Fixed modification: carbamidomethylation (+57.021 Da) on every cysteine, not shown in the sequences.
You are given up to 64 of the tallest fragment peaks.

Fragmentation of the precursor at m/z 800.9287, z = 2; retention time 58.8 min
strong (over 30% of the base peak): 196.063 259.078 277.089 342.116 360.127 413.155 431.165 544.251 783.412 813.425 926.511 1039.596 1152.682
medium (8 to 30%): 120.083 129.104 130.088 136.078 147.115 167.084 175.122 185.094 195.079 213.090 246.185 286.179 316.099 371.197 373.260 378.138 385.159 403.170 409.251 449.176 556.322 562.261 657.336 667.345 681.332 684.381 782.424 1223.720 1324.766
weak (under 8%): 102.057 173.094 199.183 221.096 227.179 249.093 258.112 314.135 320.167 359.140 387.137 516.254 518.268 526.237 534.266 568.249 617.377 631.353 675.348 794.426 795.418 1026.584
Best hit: EM[+15.9949]TALLIEQFYVK (firm, 99%)
Mods: oxidation on M2; Theoretical neutral mass: 1599.8218 Da; Error: +13.1 ppm; Explained intensity: 71%; Cleavages seen: 11 of 12; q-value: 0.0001; Protein match: DEAD-box ATP-dependent RNA helicase CshA (cshA, A0A2X0QDV6); Protein's organism: Brochothrix thermosphacta; Precursor neutral mass: 1599.843 Da; Order not shown by the fragments: E1-M2
Peak identities:
b4-H2O 431.165
y8 1039.596
y7 926.511
b3-H2O 360.127
y6 813.425
y9 1152.682
b2-H2O 259.078
b2 277.089
b5-H2O 544.251
y11 1324.766
y3 409.251
y1 147.115
y4 556.322
y5 684.381
y10 1223.720
b4 449.176
b3 378.138
b2-CH4SO 213.090
y2 246.185
b6-H2O 657.336
y1-NH3 130.088
Imm-F 120.083
b5 562.261
y1-H2O 129.104
Imm-Y 136.078
int. TAL 286.179
int. IEQ 371.197
y6-H2O 795.418
int. LL-CO 199.183
a2 249.093
int. LL 227.179
int. TA 173.094
a5 534.266
a1 102.057
int. EQ 258.112
int. IEQF 518.268
b6 675.348
int. EQFY 568.249

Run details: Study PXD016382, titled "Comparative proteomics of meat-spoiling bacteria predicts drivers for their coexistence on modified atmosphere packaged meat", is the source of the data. Sample conditions: material: bacterial cells; medium: meat simulation medium; time: exponential growth phase. Protease used: trypsin. Spectra were acquired by HCD fragmentation; the instrument was Q Exactive HF-X.